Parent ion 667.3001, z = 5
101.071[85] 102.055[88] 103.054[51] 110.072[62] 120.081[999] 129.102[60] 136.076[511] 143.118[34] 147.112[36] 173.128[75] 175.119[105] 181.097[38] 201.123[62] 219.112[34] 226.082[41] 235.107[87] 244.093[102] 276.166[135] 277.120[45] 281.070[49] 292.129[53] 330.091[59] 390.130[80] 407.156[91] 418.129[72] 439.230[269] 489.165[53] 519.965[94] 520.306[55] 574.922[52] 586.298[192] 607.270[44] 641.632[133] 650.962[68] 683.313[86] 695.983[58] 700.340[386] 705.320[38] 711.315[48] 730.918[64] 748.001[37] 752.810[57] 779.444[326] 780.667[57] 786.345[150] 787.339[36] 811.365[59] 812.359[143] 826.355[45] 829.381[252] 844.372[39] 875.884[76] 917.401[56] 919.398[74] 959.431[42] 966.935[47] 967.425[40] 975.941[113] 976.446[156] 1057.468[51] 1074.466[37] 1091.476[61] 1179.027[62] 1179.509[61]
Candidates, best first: {"C(pyrocam)HHATEREEQKDFVSLYQDFENFYTR": "75%"}
Neutral mass: 3331.464 Da
Fragment assignments: 175.119: y1; 276.166: y2; 439.230: y3; 586.298: y4; 700.340: y5; 829.381: y6; 976.446: y7; 1091.476: y8; 281.070: b2; 418.129: b3; 489.165: b4; 752.810: b12^2; 826.355: b13^2; 875.884: b14^2; 919.398: b15^2; 975.941: b16^2; 650.962: b16^3; 1057.468: b17^2; 705.320: b17^3; 748.001: b18^3; 1179.027: b19^2; 786.345: b19^3; 683.313: y5-NH3; 811.365: y6-H2O; 812.359: y6-NH3; 959.431: y7-NH3; 966.935: b16-H2O^2; 967.425: b16-NH3^2; 390.130: a3; 173.128: internal-SL-CO; 201.123: internal-SL; 244.093: internal-QD; 277.120: internal-FE; 292.129: internal-YQ; 407.156: internal-YQD; 101.071: imm Q; 102.055: imm E; 110.072: imm H; 120.081: imm F; 136.076: imm Y

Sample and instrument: The origin of the sample is Mus musculus. The sample: genotype: wild type; material: intestine; extract: integral membrane fraction (carbonate-extracted); time: adult. Enzyme: trypsin.